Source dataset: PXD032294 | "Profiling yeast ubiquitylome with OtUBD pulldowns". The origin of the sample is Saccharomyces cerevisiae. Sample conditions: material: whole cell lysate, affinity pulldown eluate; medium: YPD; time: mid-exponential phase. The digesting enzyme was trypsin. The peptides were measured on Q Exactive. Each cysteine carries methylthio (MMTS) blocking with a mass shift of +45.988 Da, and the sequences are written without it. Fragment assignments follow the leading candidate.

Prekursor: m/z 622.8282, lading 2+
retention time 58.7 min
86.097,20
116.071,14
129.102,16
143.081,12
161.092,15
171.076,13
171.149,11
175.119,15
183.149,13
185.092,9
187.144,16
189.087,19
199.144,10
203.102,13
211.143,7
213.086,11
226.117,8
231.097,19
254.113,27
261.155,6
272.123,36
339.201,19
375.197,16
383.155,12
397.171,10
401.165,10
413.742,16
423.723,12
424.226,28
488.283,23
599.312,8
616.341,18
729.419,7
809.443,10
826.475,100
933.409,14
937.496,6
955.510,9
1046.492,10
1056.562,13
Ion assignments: y2+ 261.155, y3+ 375.197, y4+ 488.283, y5+ 616.341, y6+ 729.419, y7+ 826.475, y7++ 413.742, y8+ 955.510, y9+ 1056.562, b2+ 189.087, y1-H2O+ 129.102, y5-NH3+ 599.312, y7-NH3+ 809.443, y8-H2O+ 937.496, b2-H2O+ 171.076, b3-H2O+ 272.123, b4-H2O+ 401.165, a2+ 161.092, internal PI-CO 183.149, internal TT-H2O 185.092, internal TT 203.102, internal PI 211.143, internal TE-H2O 213.086, internal TE 231.097, internal PIQ 339.201, L/I immonium 86.097
Call: STTEPIQLNNK, probability 99%
Chemical formula: C52H89N15O20 | Theoretical neutral mass: 1243.6408 Da | Error: +0.8 ppm | Order taken from the database: S1-T2, N10-K11